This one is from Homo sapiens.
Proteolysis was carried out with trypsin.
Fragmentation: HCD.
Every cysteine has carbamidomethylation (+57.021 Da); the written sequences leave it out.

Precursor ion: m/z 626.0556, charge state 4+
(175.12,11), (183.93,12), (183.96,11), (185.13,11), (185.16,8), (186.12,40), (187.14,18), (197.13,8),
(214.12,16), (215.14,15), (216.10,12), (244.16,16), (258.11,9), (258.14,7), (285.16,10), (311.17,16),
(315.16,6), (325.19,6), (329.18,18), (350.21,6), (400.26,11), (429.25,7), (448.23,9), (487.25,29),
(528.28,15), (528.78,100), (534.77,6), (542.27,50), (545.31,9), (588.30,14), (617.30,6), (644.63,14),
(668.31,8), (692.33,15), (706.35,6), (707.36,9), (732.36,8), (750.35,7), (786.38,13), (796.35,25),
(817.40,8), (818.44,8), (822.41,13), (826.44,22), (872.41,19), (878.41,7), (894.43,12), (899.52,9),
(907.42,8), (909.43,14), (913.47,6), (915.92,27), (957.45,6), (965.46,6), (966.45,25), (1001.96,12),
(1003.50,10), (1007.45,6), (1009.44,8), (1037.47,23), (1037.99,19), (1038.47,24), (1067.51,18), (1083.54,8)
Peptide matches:
- LTNVAATSGDGYRGQTSPHTPNEK 0.99
Mods: none
Calculated monoisotopic mass: 2500.1942 Da
Precursor error: -0.4 ppm
Species: Homo sapiens
Precursor neutral mass: 2500.193 Da
Stretches of unproven order: L1-T2, G9-D10, G11-T16, P18-H19, P21-K24
Identified fragments:
a2	187.14
b2-H2O	197.13
b2	215.14
y2-H2O	258.14
internal NVA	285.16
b3-H2O	311.17
internal TNV	315.16
b3	329.18
y4	487.25
y5	588.30
y18+++	644.63
y19+++	668.31
y14++	786.38
y7	822.41
y16++	872.41
y17-NH3++	907.42
y8	909.43
y17++	915.92
b19++	957.45
y18++	966.45
y19++	1001.96
y20++	1037.47